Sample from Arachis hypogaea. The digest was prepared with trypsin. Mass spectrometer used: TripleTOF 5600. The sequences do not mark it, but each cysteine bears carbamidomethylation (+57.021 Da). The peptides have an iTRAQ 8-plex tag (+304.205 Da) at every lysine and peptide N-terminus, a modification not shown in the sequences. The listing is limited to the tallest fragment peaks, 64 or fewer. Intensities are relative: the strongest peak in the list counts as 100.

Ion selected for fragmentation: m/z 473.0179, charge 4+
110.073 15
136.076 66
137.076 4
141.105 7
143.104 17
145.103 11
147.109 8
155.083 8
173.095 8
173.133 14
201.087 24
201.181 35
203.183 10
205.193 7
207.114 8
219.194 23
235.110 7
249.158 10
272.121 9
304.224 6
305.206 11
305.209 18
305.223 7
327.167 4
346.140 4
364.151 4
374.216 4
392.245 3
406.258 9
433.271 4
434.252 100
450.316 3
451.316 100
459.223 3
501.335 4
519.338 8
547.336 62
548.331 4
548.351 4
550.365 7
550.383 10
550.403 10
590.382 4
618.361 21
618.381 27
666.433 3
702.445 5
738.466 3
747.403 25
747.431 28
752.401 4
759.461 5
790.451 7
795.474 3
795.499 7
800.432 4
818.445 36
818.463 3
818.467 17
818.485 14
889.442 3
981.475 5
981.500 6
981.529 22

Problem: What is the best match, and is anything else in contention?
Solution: EIAEAYLGSTVK
ID confidence: high, 99%

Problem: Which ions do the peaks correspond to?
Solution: 451.316 is y1; 550.383 is y2; 738.466 is y4; 795.499 is y5; 434.252 is b1; 547.336 is b2; 618.381 is b3; 747.431 is b4; 818.463 is b5; 981.529 is b6; 800.432 is b5-H2O; 406.258 is a1; 519.338 is a2; 590.382 is a3; 201.087 is AE internal; 207.114 is AY-CO internal; 235.110 is AY internal; 346.140 is EAY-H2O internal; 364.151 is EAY internal; 136.076 is Imm-Y